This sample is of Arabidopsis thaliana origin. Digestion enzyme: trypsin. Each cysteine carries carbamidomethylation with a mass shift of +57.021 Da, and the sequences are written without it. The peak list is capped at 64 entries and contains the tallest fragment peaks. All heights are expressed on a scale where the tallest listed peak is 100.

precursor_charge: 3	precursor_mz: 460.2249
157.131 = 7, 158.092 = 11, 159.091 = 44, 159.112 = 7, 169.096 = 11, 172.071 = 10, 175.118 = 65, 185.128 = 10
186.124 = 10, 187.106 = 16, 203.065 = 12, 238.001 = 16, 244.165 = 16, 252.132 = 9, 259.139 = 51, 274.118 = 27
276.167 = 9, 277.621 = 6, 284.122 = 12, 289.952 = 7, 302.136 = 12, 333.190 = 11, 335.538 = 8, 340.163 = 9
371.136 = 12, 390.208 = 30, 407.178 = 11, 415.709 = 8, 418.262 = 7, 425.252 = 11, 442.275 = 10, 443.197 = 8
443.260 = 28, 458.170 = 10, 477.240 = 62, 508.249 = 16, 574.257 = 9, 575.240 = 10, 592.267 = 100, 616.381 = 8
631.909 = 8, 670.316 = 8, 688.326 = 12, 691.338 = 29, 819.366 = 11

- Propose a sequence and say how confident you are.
  VSDWSIVDSGSAR
Estimated confidence: 99%

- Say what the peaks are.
  y1 at 175.12, y3 at 333.19, y4 at 390.21, y5 at 477.24, y6 at 592.27, y7 at 691.34, b2 at 187.11, b3 at 302.14, b5 at 575.24, b6 at 688.33, y1-NH3 at 158.09, y6-H2O at 574.26, b2-H2O at 169.10, b3-H2O at 284.12, b6-H2O at 670.32, a2 at 159.11, SD internal at 203.07, WS internal at 274.12, imm(W) at 159.09

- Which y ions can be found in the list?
  y1, y3, y4, y5, y6 and y7.

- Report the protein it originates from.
  Transducin/WD40 repeat-like superfamily protein (TWD40-2, F4KIH8), residues 508 to 520; the same sequence is also encoded elsewhere (other genes: 6).

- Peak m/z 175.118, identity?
  mz=175.118; ion=y1; description=the last residue (R), charge 1+

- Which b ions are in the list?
  b2, b3, b5 and b6.